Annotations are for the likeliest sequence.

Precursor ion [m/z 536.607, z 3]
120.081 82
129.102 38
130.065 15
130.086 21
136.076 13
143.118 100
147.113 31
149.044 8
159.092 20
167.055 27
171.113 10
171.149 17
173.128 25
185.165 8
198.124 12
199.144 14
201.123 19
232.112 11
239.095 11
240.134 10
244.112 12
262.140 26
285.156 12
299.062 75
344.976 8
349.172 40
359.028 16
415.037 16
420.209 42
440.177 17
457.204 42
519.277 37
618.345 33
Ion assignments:
147.11 → y1
262.14 → y2
349.17 → y3
420.21 → y4
519.28 → y5
618.35 → y6
171.11 → b1
285.16 → b2
457.20 → b4
129.10 → y1-H2O
130.09 → y1-NH3
440.18 → b4-NH3
143.12 → a1
171.15 → int VV-CO
173.13 → int SI-CO
199.14 → int VV
201.12 → int SI
120.08 → F immonium
159.09 → W immonium
Top candidate: (+57.02)-LNGDWFSIVVASDK
Posterior probability: 0.90
Modifications: carbamidomethylation on the N-terminus | Monoisotopic mass: 1606.7991 Da | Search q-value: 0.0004 | Measured neutral mass: 1606.799 Da | Residues whose order the peaks leave open: G3-D4, W5-I8

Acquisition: Sample species: Rattus norvegicus. The sample: method: nanoLC-MS/MS, data-dependent acquisition, label-free. Digestion of the proteins employed trypsin.